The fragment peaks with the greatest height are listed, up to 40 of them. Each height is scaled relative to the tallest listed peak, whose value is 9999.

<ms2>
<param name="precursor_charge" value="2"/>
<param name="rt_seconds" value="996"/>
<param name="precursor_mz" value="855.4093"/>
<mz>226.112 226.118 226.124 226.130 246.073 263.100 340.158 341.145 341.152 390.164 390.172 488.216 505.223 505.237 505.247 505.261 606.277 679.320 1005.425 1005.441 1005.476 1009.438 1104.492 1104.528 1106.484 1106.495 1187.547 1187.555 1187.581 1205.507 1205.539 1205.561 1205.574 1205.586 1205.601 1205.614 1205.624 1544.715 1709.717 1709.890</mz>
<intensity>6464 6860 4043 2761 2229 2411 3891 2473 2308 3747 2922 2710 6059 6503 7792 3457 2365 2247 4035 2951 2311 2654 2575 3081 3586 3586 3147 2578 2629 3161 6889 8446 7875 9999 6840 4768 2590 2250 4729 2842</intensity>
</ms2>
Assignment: VPKDYTGEDVTPQNF, probability 0.90
Share of listed intensity explained: 22%
Bond coverage: 4 of 14
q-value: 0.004
What each peak is: y4+ (505.237) | y5+ (606.277) | b9+ (1005.441) | b10+ (1104.528) | b11+ (1205.574) | b14+ (1544.715) | y2-NH3+ (263.100) | y3-H2O+ (390.172) | y4-NH3+ (488.216) | b11-H2O+ (1187.555)

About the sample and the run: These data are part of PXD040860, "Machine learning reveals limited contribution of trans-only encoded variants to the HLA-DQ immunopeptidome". Sample from Homo sapiens. Sample conditions: run type: fraction series; strain: IHW09023; material: HLA-homozygous B lymphoblastoid cells; medium: RPMI with 15% fetal bovine serum and sodium pyruvate; extract: HLA-DQ-bound peptides (SPVL3 antibody affinity eluate); fraction: RP-HPLC fraction 20. The analysis was done without digesting the sample with a protease. Note that the instrument was TripleTOF 5600.